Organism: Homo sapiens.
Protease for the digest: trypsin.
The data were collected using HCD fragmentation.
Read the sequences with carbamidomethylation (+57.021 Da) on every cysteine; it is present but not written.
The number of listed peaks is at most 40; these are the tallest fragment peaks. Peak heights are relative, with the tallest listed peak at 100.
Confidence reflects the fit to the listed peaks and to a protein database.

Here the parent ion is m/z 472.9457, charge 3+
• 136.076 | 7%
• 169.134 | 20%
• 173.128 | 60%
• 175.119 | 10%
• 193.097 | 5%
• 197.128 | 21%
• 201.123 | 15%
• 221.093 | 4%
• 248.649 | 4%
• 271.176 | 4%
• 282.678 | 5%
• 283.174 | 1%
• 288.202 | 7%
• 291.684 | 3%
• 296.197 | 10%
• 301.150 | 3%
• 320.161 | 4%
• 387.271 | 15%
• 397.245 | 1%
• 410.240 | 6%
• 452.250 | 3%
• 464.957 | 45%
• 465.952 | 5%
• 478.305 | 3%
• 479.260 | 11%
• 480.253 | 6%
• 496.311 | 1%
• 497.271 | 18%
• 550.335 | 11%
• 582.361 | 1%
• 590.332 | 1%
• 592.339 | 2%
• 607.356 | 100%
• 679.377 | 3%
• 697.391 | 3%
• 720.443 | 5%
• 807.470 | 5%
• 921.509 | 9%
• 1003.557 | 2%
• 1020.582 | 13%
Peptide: SLPVVNSIGYVLR (near certain, 99%)
Modified residues: none | Error: +1.1 ppm | Backbone bonds with an ion: 10 of 12 | Protein: Sex comb on midleg-like protein 4 (SCML4, Q8N228) | Protein positions: 175-187 | Taxon: Homo sapiens
Peak annotations: y1 +R at 175.119 | y2 +L at 288.202 | y3 +V at 387.271 | y4 +Y at 550.335 | y5 +G at 607.356 | y6 +I at 720.443 | y7 +S at 807.470 | y8 +N at 921.509 | y9 +V at 1020.582 | b2 +SL at 201.123 | b4 +PV at 397.245 | b5 +V at 496.311 | b7 +NS at 697.391 | y2-NH3 at 271.176 | y5-NH3 at 590.332 | y8-H2O^2+ at 452.250 | y9-NH3 at 1003.557 | b5-H2O at 478.305 | b6-H2O at 592.339 | b7-H2O at 679.377 | a2 at 173.128 | int PV-CO at 169.134 | int GY-CO at 193.097 | int PV at 197.128 | int GY at 221.093 | int PVV at 296.197 | int VNS at 301.150 | int GYV at 320.161 | int PVVN at 410.240 | int PVVNS at 497.271 | Imm-Y at 136.076